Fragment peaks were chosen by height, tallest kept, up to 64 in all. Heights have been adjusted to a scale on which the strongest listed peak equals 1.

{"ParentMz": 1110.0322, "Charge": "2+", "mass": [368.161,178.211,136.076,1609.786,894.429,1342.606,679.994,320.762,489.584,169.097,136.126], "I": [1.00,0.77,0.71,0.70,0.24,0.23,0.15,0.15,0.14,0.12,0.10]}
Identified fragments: 894.43 y(8) | 1342.61 y(12) | 1609.79 y(15) +PAV | 368.16 b(3) +GFY | 169.10 int(PA) | 136.08 imm(Y)
Rank 1: GFYIEPAVFSDVTDDMTIAK, probability 60%
Observed mass: 2218.050 Da

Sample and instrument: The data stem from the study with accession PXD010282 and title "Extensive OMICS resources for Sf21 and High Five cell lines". The study's record names Spodoptera frugiperda and Trichoplusia ni. Conditions of this sample: strain: High Five; material: cells; extract: tryptic peptides, high pH reversed-phase prefractionated; method: MaxQuant Andromeda peak list, HCD FTMS. Protease for the digest: trypsin. The peak lists were processed by MaxQuant, which moves fragments of known charge to their 1+ m/z.